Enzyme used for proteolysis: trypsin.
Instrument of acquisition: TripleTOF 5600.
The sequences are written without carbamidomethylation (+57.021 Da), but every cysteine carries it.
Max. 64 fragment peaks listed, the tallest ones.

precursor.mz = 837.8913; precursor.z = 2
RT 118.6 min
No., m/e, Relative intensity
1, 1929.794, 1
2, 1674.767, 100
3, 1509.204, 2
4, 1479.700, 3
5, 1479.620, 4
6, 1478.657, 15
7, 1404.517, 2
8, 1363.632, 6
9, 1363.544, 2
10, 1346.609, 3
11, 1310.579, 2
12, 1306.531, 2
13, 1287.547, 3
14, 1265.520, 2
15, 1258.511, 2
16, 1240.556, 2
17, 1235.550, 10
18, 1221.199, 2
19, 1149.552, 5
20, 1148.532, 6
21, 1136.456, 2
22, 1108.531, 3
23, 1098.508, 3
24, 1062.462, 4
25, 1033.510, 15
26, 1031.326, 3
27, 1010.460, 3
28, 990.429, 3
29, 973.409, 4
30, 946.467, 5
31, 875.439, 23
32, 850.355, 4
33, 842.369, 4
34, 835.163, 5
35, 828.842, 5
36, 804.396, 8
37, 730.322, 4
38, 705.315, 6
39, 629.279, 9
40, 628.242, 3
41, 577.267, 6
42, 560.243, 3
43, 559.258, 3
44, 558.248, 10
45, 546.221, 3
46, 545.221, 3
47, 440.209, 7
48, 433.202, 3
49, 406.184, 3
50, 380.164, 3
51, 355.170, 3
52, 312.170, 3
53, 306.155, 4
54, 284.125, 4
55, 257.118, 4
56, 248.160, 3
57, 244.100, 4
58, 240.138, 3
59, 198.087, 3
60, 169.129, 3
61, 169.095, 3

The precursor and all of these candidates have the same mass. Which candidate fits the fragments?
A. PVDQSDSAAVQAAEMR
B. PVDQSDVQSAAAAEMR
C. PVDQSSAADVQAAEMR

Answer: A, PVDQSDSAAVQAAEMR. Looking at matched b and y ions, we get 13 for A, 10 for B and 10 for C.

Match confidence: firm
Identified fragments:
* 169.13 = a2+
* 306.16 = y2+
* 440.21 = b4+
* 559.26 = y5-H2O+
* 560.24 = y5-NH3+
* 577.27 = y5+
* 705.32 = y6+
* 804.40 = y7+
* 875.44 = y8+
* 946.47 = y9+
* 1033.51 = y10+
* 1098.51 = b11+
* 1148.53 = y11+
* 1235.55 = y12+
* 1240.56 = b13+
* 1346.61 = y13-NH3+
* 1363.63 = y13+
* 1478.66 = y14+
* 1674.77 = precursor+